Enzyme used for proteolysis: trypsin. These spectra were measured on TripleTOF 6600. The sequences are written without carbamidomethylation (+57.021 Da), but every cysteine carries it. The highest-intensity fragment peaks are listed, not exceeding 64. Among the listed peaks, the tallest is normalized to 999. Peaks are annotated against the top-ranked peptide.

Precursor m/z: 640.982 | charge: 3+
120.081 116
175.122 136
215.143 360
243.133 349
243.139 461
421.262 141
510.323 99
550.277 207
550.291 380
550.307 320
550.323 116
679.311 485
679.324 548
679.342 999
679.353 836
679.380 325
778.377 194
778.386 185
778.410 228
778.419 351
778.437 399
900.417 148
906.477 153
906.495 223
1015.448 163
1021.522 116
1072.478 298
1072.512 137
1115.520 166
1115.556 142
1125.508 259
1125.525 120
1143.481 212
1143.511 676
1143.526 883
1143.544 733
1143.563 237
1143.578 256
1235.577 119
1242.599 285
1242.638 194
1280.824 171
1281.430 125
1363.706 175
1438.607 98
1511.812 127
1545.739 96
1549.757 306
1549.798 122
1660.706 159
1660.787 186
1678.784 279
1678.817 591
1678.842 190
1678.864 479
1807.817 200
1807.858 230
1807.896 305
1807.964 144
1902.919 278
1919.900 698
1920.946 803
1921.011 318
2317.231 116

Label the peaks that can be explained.
m/z 175.12: y1 +R
m/z 421.26: y3 +FV
m/z 550.29: y4 +E
m/z 679.34: y5 +E
m/z 778.41: y6 +V
m/z 906.48: y8 +GA
m/z 1235.58: y11 +DVD
m/z 1363.71: y12 +K
m/z 1549.76: y13 +W
m/z 1678.82: y14 +E
m/z 1807.86: y15 +E
m/z 243.13: b2 +LE
m/z 1072.48: b9
m/z 1143.53: b10 +A
m/z 1242.60: b11 +V
m/z 1660.79: y14-H2O
m/z 1125.53: b10-H2O
m/z 215.14: a2
m/z 1920.95: precursor
m/z 120.08: immonium F

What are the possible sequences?
1. LEEWKDVDGAVEEFVR | near certain, 99%

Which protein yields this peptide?
Poly [ADP-ribose] polymerase (LOC107959367, A0A1U8PIA4), residues 396 to 411.

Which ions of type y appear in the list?
y1, y3, y4, y5, y6, y8, y11, y12, y13, y14 and y15.

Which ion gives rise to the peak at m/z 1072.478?
Identity of m/z 1072.478: b9 - the first 9 residues (LEEWKDVDG), charge 1+.

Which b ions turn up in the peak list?
b2, b9, b10 and b11.